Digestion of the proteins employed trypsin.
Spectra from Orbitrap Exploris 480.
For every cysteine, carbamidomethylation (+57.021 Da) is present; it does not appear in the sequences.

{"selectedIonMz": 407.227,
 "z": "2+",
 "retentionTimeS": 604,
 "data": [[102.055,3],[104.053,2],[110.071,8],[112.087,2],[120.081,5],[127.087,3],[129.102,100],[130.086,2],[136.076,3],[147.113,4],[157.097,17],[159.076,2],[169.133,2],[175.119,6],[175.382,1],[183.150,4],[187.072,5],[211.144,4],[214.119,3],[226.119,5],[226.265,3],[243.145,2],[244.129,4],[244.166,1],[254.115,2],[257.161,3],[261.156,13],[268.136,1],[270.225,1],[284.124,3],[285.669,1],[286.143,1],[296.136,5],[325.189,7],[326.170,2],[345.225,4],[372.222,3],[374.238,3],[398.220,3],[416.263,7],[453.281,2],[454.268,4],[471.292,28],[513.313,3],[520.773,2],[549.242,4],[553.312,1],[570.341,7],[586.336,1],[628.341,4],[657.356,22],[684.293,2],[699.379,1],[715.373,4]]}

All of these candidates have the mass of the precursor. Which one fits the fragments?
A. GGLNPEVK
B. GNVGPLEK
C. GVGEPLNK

GVGEPLNK, choice C.

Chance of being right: 99%
Ions assigned: 102.055 is immonium E | 129.102 is a2 | 130.086 is y1-NH3 | 147.113 is y1 | 157.097 is b2 | 159.076 is int GE-CO | 183.150 is int PL-CO | 187.072 is int GE | 211.144 is int PL | 214.119 is b3 | 243.145 is y2-H2O | 244.129 is y2-NH3 | 261.156 is y2 | 284.124 is int GEP | 325.189 is int PLN | 374.238 is y3 | 398.220 is prec-H2O++ | 453.281 is y4-H2O | 454.268 is y4-NH3 | 471.292 is y4 | 657.356 is y6